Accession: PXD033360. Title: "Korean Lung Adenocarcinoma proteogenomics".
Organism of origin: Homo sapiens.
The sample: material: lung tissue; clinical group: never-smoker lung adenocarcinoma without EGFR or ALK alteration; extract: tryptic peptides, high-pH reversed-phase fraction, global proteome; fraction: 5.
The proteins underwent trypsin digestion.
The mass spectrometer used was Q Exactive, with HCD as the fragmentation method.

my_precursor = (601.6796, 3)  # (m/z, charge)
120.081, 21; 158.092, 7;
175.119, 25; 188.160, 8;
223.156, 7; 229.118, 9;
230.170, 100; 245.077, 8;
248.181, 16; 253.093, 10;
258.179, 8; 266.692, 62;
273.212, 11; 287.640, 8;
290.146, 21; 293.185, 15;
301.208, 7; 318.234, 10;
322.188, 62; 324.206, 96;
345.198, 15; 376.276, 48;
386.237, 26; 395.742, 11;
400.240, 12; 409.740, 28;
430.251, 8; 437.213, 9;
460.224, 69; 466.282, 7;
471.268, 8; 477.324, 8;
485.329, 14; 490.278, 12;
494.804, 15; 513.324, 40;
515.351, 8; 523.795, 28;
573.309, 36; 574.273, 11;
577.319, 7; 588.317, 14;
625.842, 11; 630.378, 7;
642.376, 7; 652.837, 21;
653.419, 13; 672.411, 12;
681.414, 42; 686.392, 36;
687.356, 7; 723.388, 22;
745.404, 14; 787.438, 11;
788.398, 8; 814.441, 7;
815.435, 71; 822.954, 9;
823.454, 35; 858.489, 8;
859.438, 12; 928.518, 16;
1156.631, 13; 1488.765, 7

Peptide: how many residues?
11 residues in total.

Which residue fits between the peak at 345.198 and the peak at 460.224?
Observed difference: 115.026. Matching residue: aspartate (D). Residue mass: 115.027.

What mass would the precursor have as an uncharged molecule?
M = (m/z − 1.00728) × 3 = 1802.017 Da.

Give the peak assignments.
- 230.170: intact tag
- 324.206: y3++
- 815.435: b5
- 460.224: b2
- 266.692: y2++
- 376.276: y1
- 573.309: b3
- 686.392: b4
- 928.518: b6
- 494.804: y6++
- 345.198: b1
- 745.404: y4-NH3
- 1156.631: b8
- 672.411: y9++
- 787.438: a5
- 858.489: y5-NH3
- 515.351: y2-NH3
- 258.179: y2-NH3++
- 630.378: y3-NH3

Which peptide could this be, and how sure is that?
1. [TMT6plex]-DDILEILDDRK[TMT6plex]	99%

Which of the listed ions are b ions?
b1, b2, b3, b4, b5, b6 and b8.

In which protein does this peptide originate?
Epidermal growth factor receptor kinase substrate 8 (EPS8, Q12929), residues 555 to 565.

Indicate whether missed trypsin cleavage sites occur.
The sequence shows 1: after R10.

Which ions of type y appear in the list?
y1, y2, y3, y6 and y9.